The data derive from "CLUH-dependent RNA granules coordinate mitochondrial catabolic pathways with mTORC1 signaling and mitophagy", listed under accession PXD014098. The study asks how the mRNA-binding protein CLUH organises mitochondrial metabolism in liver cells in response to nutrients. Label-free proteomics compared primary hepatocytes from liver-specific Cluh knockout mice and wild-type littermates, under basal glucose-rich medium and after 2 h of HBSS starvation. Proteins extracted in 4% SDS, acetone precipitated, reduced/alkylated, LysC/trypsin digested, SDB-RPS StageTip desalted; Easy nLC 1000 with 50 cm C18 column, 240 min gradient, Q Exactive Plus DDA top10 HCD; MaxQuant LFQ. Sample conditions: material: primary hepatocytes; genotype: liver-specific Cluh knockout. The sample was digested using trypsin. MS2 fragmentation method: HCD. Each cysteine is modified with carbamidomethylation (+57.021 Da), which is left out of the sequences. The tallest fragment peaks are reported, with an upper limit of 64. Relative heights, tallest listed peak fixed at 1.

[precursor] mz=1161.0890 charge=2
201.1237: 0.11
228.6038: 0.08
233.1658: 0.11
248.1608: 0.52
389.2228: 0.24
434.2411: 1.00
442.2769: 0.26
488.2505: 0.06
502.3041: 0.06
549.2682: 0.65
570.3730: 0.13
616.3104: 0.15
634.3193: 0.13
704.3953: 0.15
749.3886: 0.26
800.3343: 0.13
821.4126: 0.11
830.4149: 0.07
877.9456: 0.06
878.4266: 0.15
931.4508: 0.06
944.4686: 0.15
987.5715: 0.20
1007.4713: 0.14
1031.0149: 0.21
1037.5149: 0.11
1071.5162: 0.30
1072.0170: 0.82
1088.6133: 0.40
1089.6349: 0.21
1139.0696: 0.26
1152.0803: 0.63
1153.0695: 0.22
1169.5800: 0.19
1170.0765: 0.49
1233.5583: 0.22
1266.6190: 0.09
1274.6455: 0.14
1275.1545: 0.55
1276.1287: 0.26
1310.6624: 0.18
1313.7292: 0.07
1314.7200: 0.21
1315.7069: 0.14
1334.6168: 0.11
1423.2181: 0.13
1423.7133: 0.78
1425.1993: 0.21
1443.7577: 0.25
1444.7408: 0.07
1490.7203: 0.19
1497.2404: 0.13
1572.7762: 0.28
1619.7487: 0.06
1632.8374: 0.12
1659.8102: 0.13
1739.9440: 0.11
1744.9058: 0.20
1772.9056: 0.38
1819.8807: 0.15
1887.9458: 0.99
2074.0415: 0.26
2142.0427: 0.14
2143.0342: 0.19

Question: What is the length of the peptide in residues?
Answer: The peptide has 19 residues.

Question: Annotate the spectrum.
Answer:
201.1237	TV internal
233.1658	a2
248.1608	y2
389.2228	b3
434.2411	y3
502.3041	b4
549.2682	y4
749.3886	y6
821.4126	b14-H2O++
830.4149	b14++
877.9456	b15-H2O++
878.4266	y7
944.4686	b16++
987.5715	b8
1007.4713	y8
1031.0149	y17++
1037.5149	b17++
1088.6133	b9
1152.0803	parent-H2O++
1233.5583	y10
1314.7200	b11
1334.6168	y11
1443.7577	b12
1490.7203	y12
1572.7762	b13
1619.7487	y13
1659.8102	b14
1772.9056	b15
1819.8807	y15
1887.9458	b16
2074.0415	b17

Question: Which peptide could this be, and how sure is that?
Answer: LFQLTVERTPEEESIDWTK
Probability correct: 0.99

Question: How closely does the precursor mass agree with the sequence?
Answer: From the calculated m/z, 1161.0866, an error of +2.0 ppm follows.

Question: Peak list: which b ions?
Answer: b3, b4, b8, b9, b11, b12, b13, b14, b15, b16 and b17.

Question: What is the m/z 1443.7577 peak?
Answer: At m/z 1443.7577: b12, corresponding to the first 12 residues (LFQLTVERTPEE), charge 1+.

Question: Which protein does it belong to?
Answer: Vesicular integral-membrane protein VIP36 (Lman2, Q9DBH5), residues 275 to 293.